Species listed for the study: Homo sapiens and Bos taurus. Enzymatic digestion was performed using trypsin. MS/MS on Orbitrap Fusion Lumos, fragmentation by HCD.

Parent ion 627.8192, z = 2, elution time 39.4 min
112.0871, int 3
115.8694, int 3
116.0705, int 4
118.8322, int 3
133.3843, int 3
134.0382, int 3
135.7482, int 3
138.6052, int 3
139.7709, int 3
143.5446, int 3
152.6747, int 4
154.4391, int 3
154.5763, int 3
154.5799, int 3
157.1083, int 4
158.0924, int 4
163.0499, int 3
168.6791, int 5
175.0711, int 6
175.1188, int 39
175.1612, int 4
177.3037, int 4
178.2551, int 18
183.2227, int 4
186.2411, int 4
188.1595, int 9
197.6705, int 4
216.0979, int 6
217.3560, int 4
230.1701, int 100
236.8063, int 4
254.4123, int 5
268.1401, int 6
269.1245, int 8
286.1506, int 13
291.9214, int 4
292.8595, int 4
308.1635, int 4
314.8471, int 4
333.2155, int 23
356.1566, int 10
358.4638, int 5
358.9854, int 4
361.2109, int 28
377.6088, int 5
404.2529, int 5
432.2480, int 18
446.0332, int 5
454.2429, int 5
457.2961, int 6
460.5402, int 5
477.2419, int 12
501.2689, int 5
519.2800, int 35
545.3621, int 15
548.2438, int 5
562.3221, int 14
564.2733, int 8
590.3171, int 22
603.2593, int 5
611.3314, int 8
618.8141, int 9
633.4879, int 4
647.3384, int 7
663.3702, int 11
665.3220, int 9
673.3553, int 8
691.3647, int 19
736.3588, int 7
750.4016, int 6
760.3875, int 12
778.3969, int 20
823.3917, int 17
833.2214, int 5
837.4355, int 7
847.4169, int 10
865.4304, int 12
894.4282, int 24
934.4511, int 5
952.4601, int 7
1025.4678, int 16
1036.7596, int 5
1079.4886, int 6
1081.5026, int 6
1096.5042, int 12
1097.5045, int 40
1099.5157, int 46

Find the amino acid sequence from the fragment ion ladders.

In neutral form, the 2+ precursor at m/z 627.8192 has a mass of 1253.624 Da.

y series (read from the C-terminus; start 19.018, water plus a proton):
y1 175.1188: +156.1010 = R
y 477.2419: +302.1231 = an open gap
y 564.2733: +87.0314 = S
y 665.3220: +101.0487 = T
y 736.3588: +71.0368 = A
y 823.3917: +87.0329 = S
y 894.4282: +71.0365 = A
Final y -> MH+: 360.20 = M with the terminal +229.16

Starting from a proton (1.007), the b series reads from the N-terminus:
b1 361.2109: +360.2036 = M with the terminal +229.16
b2 432.2480: +71.0371 = A
b3 519.2800: +87.0320 = S
b4 590.3171: +71.0371 = A
b5 691.3647: +101.0476 = T
b6 778.3969: +87.0322 = S
b7 865.4304: +87.0335 = S
b8 952.4601: +87.0297 = S
Final b -> MH+ less water: 284.16 = a mass that would fit Q + R

Across the two ladders, b 952.4601 to the complement of y 175.1188: 128.06 = Q

Match = [TMT6plex]-MASATSSSQR, mass (calc.) = 1253.624 Da.

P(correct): 99%
Assignments:
m/z 230.1701: tag ion
m/z 175.1188: y1
m/z 519.2800: b3
m/z 361.2109: b1
m/z 894.4282: y9
m/z 333.2155: a1
m/z 590.3171: b4
m/z 778.3969: b6
m/z 691.3647: b5
m/z 432.2480: b2
m/z 823.3917: y8
m/z 562.3221: a4
m/z 286.1506: y2-NH3
m/z 865.4304: b7
m/z 477.2419: y4
m/z 760.3875: b6-H2O
m/z 663.3702: a5
m/z 847.4169: b7-H2O
m/z 665.3220: y6
m/z 618.8141: parent-H2O(2+)
m/z 673.3553: b5-H2O
m/z 564.2733: y5
m/z 837.4355: a7
m/z 736.3588: y7
m/z 952.4601: b8
m/z 216.0979: int(SQ)
m/z 750.4016: a6
m/z 175.0711: int(SS)
m/z 501.2689: b3-H2O
m/z 934.4511: b8-H2O
m/z 404.2529: a2
m/z 157.1083: y1-H2O
m/z 158.0924: y1-NH3
m/z 112.0871: Imm-R-NH3